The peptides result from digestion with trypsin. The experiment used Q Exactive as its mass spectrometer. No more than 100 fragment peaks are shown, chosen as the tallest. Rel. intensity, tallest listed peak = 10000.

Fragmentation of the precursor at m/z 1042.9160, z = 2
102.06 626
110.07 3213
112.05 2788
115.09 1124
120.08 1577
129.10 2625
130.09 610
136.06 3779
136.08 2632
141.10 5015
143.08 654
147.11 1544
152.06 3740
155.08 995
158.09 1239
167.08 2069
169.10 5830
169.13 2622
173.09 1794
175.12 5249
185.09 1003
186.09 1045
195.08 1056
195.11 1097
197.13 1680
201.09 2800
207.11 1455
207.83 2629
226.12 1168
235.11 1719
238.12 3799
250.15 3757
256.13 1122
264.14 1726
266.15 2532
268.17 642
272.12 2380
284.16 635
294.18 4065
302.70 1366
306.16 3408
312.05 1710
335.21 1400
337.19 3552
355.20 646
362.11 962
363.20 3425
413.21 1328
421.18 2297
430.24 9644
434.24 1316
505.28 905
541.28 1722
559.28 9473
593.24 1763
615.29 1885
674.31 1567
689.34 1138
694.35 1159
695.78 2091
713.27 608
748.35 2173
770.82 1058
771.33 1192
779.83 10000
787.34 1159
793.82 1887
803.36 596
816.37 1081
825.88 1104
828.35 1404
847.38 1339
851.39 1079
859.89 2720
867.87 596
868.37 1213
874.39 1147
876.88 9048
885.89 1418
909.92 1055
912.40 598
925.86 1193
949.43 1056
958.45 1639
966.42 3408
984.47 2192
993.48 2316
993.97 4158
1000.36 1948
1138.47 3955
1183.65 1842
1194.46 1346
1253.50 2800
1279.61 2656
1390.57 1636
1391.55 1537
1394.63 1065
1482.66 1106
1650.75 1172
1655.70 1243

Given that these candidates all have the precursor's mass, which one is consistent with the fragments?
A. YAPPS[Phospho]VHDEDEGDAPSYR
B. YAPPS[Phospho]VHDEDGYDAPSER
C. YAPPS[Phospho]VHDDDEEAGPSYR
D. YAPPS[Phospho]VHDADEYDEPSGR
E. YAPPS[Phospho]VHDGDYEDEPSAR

Best fit: E

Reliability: 99%
Ion assignments: y1 at 175.12, y4 at 430.24, y5 at 559.28, y6 at 674.31, y7 at 803.36, y8 at 966.42, y10 at 1138.47, y11 at 1253.50, y12 at 1390.57, y12 2+ at 695.78, y16 2+ at 925.86, b2 at 235.11, y1-NH3 at 158.09, y4-NH3 at 413.21, y5-H2O at 541.28, y14-H3PO4 2+ at 779.83, y15-H3PO4 at 1655.70, y15-H3PO4 2+ at 828.35, y16-H3PO4 2+ at 876.88, y17-H3PO4 2+ at 912.40, a2 at 207.11, PSA-H2O internal at 238.12, PSA internal at 256.13, APP internal at 266.15, PPS[Phospho] internal at 362.11, PPS[Phospho]VHD internal at 713.27, imm. E at 102.06, imm. H at 110.07, imm. Y at 136.08